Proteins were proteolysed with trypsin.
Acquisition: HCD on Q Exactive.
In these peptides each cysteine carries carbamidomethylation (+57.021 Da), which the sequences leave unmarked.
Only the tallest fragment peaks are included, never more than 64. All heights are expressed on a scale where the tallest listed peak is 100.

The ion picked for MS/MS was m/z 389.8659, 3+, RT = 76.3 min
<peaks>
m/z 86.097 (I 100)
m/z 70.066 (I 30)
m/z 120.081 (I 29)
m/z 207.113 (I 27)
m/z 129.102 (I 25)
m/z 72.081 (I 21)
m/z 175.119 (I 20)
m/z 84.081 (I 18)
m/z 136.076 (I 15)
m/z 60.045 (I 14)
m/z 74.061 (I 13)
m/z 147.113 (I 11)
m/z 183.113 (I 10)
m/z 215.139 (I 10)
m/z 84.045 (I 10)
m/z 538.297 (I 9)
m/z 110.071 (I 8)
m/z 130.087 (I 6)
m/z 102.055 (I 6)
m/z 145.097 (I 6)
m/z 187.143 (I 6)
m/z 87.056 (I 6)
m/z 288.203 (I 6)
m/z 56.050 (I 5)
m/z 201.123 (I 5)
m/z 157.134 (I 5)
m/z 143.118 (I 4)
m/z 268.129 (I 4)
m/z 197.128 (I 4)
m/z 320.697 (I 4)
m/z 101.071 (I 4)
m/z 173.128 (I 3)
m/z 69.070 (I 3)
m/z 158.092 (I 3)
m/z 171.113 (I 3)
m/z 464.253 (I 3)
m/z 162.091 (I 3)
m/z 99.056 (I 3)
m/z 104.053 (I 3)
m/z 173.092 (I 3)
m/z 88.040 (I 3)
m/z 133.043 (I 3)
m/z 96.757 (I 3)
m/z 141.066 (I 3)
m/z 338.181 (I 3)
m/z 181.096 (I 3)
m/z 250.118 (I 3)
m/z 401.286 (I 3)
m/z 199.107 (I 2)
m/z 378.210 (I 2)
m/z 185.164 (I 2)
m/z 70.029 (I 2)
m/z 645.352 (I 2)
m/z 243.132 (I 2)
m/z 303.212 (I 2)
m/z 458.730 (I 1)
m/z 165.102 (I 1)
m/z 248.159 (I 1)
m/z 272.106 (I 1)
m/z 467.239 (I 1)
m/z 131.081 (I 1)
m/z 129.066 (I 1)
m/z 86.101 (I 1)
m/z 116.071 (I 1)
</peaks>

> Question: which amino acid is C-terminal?
R = arginine.

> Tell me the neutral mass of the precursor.
1166.576 Da = 3 × (m/z − 1.00728).

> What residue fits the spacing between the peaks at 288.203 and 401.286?
With a residue mass of 113.084, leucine or isoleucine (L/I) matches the gap of 113.083.

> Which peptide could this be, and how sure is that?
SFCKDEIIR
Confidence: 0.98

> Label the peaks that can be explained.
[(60.045, "a1"), (84.045, "imm(E-H2O)"), (84.081, "imm(K-NH3)"), (86.097, "imm(L/I)"), (88.040, "imm(D)"), (102.055, "imm(E)"), (120.081, "imm(F)"), (133.043, "imm(C(cam))"), (158.092, "y1-NH3"), (175.119, "y1"), (207.113, "a2"), (288.203, "y2"), (401.286, "y3"), (458.730, "y7-NH3²⁺"), (467.239, "y7²⁺"), (645.352, "y5")]

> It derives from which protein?
Coiled-coil domain-containing protein 93 (TRIADDRAFT_63788, B3RT59, Trichoplax adhaerens), residues 422 to 430.

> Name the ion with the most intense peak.
m/z 86.097 is due to imm(L/I), that is, the immonium ion of leucine or isoleucine.